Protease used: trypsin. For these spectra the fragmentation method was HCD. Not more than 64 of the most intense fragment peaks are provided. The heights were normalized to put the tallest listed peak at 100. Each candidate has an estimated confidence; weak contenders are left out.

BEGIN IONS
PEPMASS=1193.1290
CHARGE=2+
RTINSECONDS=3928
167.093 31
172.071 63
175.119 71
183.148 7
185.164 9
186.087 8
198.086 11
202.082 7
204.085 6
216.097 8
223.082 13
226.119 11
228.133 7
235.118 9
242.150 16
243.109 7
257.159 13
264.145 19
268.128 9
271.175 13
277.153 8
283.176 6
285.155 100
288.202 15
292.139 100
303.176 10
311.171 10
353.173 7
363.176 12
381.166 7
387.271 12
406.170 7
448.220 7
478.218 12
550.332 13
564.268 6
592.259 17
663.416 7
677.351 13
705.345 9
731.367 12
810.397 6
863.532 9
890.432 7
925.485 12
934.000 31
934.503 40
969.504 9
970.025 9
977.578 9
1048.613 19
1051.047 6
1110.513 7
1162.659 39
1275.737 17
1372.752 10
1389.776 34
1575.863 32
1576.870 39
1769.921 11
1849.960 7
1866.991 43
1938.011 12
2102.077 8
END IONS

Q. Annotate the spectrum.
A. [(172.071, "b2+"), (175.119, "y1+"), (186.087, "internal NA"), (202.082, "internal NS"), (228.133, "internal NI"), (257.159, "a3+"), (264.145, "internal PH[Carbamidomethyl]-CO"), (268.128, "b3-NH3+"), (271.175, "y2-NH3+"), (277.153, "internal IY"), (285.155, "b3+"), (288.202, "y2+"), (292.139, "internal PH[Carbamidomethyl]"), (353.173, "internal H[Carbamidomethyl]W-CO"), (363.176, "internal APH[Carbamidomethyl]"), (381.166, "internal H[Carbamidomethyl]W"), (387.271, "y3+"), (448.220, "b4+"), (478.218, "internal PH[Carbamidomethyl]W"), (550.332, "y4+"), (592.259, "internal PH[Carbamidomethyl]WN"), (663.416, "y5+"), (705.345, "internal PH[Carbamidomethyl]WNI"), (863.532, "y7+"), (925.485, "y15-NH3++"), (934.000, "y15++"), (934.503, "y15++ iso1"), (977.578, "y8+"), (1048.613, "y9+"), (1051.047, "y17++"), (1110.513, "b9+"), (1162.659, "y10+"), (1275.737, "y11+"), (1372.752, "y12-NH3+"), (1389.776, "y12+"), (1575.863, "y13+"), (1576.870, "y13+ iso1"), (1769.921, "y14+"), (1849.960, "y15-NH3+"), (1866.991, "y15+"), (1938.011, "y16+")]

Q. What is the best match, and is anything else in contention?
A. NGIYAPH[Carbamidomethyl]WNINANSLLYVIR
How sure: 0.90
Other contenders: none